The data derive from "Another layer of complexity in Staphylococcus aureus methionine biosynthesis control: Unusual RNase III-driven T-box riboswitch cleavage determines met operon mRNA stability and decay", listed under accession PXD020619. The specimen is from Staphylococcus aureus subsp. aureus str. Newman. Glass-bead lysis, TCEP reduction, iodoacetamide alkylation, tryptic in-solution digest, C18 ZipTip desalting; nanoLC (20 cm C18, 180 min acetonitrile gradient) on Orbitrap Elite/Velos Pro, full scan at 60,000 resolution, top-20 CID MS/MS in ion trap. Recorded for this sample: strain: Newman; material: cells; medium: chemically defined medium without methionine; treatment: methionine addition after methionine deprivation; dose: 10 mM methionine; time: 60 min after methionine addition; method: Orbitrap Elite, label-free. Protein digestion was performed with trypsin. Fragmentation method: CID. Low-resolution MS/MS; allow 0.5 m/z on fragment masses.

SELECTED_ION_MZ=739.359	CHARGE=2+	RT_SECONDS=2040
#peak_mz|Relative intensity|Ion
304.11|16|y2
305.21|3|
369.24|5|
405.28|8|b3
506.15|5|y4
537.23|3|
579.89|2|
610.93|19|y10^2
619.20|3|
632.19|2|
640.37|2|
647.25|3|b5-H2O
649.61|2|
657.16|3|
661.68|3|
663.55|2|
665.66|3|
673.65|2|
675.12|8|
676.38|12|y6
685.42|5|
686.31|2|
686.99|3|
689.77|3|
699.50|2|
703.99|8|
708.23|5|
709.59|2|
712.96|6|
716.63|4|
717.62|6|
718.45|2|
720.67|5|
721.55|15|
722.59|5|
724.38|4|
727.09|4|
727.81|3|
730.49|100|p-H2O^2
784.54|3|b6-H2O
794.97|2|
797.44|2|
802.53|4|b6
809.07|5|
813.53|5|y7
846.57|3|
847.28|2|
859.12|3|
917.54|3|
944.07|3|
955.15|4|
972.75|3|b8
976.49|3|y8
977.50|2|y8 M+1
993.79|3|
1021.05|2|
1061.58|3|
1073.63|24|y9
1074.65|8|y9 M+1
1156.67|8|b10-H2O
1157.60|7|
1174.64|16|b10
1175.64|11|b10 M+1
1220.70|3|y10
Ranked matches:
  EKFPYHGLSDER - 0.99
Intensity explained: 59%
Cleavages seen: 7 of 11
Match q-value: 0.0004
Observed mass: 1476.703 Da